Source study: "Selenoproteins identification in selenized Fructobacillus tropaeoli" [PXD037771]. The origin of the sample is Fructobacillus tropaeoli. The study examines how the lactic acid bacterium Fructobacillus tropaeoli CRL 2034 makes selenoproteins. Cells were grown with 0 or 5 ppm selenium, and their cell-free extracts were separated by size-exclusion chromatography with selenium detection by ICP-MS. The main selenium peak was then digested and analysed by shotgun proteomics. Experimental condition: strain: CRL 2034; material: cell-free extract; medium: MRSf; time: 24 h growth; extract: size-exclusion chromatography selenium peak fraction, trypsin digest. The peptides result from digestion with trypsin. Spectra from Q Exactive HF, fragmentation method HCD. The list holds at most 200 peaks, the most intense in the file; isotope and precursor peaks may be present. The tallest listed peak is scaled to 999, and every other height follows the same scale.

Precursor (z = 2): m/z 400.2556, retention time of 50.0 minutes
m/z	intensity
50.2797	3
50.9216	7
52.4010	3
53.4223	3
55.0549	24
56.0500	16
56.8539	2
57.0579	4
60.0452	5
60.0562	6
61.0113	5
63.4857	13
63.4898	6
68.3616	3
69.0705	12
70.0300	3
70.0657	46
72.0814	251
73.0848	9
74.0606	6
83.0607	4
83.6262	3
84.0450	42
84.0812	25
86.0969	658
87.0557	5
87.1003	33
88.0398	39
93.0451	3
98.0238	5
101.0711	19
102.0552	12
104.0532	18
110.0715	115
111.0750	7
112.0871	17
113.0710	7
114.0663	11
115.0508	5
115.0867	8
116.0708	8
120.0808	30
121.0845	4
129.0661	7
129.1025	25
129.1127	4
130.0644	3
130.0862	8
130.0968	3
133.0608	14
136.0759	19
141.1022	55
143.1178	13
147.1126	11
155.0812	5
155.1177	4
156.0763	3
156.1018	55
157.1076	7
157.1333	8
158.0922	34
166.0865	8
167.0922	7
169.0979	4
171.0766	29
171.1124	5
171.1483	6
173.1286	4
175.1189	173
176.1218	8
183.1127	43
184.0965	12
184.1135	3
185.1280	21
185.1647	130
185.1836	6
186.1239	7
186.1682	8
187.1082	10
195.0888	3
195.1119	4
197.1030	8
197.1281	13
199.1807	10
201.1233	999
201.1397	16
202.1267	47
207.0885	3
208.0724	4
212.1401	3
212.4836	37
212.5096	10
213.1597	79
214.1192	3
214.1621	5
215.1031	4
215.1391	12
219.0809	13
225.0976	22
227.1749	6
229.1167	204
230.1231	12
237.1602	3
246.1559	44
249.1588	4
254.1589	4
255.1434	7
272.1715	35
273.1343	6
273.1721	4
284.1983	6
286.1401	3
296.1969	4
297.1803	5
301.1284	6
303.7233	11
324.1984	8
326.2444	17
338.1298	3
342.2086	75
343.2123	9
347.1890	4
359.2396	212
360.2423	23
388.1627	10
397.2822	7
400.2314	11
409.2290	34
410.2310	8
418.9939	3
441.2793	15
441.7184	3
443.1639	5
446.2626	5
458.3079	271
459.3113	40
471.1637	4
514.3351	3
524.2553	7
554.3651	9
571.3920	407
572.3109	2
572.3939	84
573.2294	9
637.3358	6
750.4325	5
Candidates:
  DILVLAR | probable
  DILVIAR | unlikely
The I/L forms fit the peaks equally well.
Elemental formula: C36H66N10O10 | Precursor mass error: +0.4 ppm | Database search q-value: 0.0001
Fragment ions under the best match: 72.0814: V immonium, 73.0848: V immonium 13C, 86.0969: L/I immonium, 87.1003: L/I immonium 13C, 88.0398: a1, 112.0871: R-NH3 immonium, 129.1127: R immonium, 157.1076: y1-H2O, 157.1333: int LA-CO, 158.0922: y1-NH3, 175.1189: y1, 176.1218: y1 13C, 185.1280: int LA, 185.1647: int LV-CO, 186.1682: int LV-CO 13C, 199.1807: int IL-CO, 201.1233: a2, 202.1267: a2 13C, 213.1597: int LV, 214.1621: int LV 13C, 227.1749: int IL, 229.1167: b2, 246.1559: y2, 284.1983: int VLA, 326.2444: int ILV, 359.2396: y3, 360.2423: y3 13C, 397.2822: int LVLA, 441.2793: y4-NH3, 458.3079: y4, 459.3113: y4 13C, 571.3920: y5, 572.3939: y5 13C